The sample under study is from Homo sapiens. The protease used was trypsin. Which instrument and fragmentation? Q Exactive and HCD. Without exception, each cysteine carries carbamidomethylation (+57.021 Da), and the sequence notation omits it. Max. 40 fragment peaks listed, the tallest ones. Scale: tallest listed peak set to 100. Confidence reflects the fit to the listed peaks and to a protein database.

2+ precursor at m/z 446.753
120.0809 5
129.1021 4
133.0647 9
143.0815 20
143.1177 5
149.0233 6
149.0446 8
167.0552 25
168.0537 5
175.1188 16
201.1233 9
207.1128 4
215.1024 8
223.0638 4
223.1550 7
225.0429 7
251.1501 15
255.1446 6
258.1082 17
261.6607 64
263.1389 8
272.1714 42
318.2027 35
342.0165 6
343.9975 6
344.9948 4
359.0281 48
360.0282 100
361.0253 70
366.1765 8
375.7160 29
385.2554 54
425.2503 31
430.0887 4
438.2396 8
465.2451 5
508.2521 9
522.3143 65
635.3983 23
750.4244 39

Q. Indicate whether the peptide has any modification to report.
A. Yes (carbamylation on the N-terminus).

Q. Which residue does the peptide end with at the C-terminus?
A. Arginine [R].

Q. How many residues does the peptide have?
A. 7 residues long.

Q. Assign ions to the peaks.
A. y1 = 175.12, y2 = 272.17, y3 = 385.26, y4 = 522.31, y4++ = 261.66, y5 = 635.40, y5++ = 318.20, y6 = 750.42, y6++ = 375.72, b1 = 143.08, b2 = 258.11, b4 = 508.25, y2-NH3 = 255.14, p-NH3++ = 438.24, int. LH-CO = 223.16, int. LH = 251.15, int. DLH = 366.18

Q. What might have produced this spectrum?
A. [Carbamyl]-VDLHLPR, probability 85% / other, probability 15%

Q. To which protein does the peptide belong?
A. Serpin B3 (SERPINB3, P29508), residues 280 to 286 (other genes whose proteins hold it: 1).

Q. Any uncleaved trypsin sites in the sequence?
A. Zero missed sites.